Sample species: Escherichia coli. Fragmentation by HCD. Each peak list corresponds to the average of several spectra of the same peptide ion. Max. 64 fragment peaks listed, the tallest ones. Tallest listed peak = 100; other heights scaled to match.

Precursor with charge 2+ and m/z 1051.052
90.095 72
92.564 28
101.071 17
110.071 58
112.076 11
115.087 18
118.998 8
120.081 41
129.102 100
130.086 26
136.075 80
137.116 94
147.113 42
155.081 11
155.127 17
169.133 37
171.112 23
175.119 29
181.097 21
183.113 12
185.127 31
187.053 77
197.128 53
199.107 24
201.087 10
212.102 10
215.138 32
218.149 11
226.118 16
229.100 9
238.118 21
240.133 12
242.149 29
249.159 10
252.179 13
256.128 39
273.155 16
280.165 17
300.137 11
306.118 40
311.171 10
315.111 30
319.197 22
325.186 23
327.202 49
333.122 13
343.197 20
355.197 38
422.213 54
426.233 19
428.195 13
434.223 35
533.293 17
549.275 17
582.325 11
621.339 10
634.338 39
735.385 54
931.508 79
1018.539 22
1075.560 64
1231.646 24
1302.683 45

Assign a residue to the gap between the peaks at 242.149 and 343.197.
The residue mass of threonine (T) is 101.048, which matches the gap of 101.048.

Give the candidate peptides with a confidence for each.
  GAITC(+57.02)PAGVAKGSPVTTVDTAK (0.99)

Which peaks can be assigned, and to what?
101.071 [a2]; 129.102 [y1-18]; 130.086 [y1-17]; 147.113 [y1]; 218.149 [y2]; 226.118 [PAG internal]; 242.149 [b3]; 273.155 [KGS internal]; 319.197 [y3]; 325.186 [b4-18]; 343.197 [b4]; 434.223 [y4]; 533.293 [y5]; 634.338 [y6]; 735.385 [y7]; 931.508 [y9]; 1018.539 [y10]; 1075.560 [y11]

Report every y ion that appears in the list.
y1, y2, y3, y4, y5, y6, y7, y9, y10 and y11.

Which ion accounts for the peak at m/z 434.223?
The identity of the m/z 434.223 peak is y4: the last 4 residues (DTAK), charge 1+.